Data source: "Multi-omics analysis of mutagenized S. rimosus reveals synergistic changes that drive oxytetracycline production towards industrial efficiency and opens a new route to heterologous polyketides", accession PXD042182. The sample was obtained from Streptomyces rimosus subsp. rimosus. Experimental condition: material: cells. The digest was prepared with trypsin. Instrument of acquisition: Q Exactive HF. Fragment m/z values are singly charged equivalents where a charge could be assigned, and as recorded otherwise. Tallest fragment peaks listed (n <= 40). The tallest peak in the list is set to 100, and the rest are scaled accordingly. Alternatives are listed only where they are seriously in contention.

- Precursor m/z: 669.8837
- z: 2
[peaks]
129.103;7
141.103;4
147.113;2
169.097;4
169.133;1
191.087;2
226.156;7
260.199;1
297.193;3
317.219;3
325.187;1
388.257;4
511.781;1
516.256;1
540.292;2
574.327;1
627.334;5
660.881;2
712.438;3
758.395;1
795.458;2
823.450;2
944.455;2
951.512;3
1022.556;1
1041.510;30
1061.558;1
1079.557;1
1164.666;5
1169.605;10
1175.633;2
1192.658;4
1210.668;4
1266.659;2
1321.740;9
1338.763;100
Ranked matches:
#1 RGGGGNKPVQAGLK | 0.90
Mods: none; Monoisotopic mass: 1337.7528 Da; Mass error: +0.0 ppm; Intensity explained: 65%; Protein: F420-dependent glucose-6-phosphate dehydrogenase (fgd4, A0ABY3YWL5); Protein positions: 202-215; Species: Streptomyces rimosus; Measured neutral mass: 1337.753 Da; Residues whose order the peaks leave open: R1-K7, P8-V9
Peak assignments: y1 = 147.11 | y2 = 260.20 | y3 = 317.22 | y4 = 388.26 | y7 = 712.44 | b7 = 627.33 | b9 = 823.45 | b10 = 951.51 | b11 = 1022.56 | b11 2+ = 511.78 | b12 2+ = 540.29 | b13 = 1192.66 | y1-H2O = 129.10 | b12-H2O = 1061.56 | b13-NH3 = 1175.63 | a9 = 795.46 | a13 = 1164.67 | precursor-H2O 2+ = 660.88 | precursor = 1338.76